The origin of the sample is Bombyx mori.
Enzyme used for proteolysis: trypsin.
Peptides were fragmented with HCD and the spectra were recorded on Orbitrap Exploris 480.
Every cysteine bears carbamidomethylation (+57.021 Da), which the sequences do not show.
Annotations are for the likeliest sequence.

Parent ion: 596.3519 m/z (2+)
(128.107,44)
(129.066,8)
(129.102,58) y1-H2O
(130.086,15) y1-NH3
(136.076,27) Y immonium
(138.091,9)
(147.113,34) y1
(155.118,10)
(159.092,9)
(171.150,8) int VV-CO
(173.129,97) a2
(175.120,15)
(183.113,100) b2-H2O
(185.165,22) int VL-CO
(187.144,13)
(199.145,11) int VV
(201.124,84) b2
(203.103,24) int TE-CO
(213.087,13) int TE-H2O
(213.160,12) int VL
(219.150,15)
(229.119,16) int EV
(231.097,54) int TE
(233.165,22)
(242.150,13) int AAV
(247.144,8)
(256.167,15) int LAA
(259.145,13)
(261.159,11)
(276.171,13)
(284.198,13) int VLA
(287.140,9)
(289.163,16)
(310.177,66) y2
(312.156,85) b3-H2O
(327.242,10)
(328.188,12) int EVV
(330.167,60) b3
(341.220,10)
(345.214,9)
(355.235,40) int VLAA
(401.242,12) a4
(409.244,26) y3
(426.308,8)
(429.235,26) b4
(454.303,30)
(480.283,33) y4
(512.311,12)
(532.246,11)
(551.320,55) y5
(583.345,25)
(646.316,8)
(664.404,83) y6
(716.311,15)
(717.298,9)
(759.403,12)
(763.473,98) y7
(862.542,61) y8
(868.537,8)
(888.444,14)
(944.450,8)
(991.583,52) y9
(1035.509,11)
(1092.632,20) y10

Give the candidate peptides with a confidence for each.
VTEVVLAAVYK
Match probability: 99%

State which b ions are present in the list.
b2, b3 and b4.

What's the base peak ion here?
The ion b2-H2O accounts for m/z 183.113: the first 2 residues (VT), charge 1+ after loss of water.